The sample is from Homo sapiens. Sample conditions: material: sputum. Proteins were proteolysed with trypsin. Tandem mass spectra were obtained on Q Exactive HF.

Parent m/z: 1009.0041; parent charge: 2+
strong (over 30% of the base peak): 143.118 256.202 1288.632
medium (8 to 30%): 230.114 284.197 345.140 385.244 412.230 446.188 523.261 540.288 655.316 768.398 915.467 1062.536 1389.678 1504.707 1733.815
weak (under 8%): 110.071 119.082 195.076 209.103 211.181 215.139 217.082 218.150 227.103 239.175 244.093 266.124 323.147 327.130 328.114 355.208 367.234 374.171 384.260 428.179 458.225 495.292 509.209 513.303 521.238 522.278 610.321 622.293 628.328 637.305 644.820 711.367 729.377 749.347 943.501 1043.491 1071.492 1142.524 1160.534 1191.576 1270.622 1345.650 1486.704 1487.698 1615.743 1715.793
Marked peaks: {"110.07": "Imm-H", "143.12": "a1", "209.10": "int. HA", "215.14": "int. LT", "217.08": "int. DT", "218.15": "y2", "227.10": "int. PE", "230.11": "int. TQ", "244.09": "int. QD", "256.20": "a2", "266.12": "int. GHA", "284.20": "b2", "323.15": "int. QGH", "327.13": "int. TQD-18", "345.14": "int. TQD", "355.21": "y3", "367.23": "b3-18", "374.17": "int. PEF", "385.24": "b3", "412.23": "y4", "446.19": "int. TQDT", "458.23": "int. LTQD", "495.29": "b4-18", "513.30": "b4", "521.24": "int. PEFF", "523.26": "y5-17", "540.29": "y5", "610.32": "b5-18", "628.33": "b5", "637.31": "y6-18", "644.82": "y11^2", "655.32": "y6", "711.37": "b6-18", "729.38": "b6", "749.35": "int. PEFFID", "768.40": "y7", "915.47": "y8", "1062.54": "y9", "1191.58": "y10", "1270.62": "y11-18", "1288.63": "y11", "1389.68": "y12", "1486.70": "y13-18", "1487.70": "y13-18 isotope", "1504.71": "y13", "1615.74": "y14-17", "1715.79": "y15-18", "1733.82": "y15"}
Call: (cam)-ILTQDTPEFFIDQGHAK (confidence 0.70)
Measured neutral mass: 2015.994 Da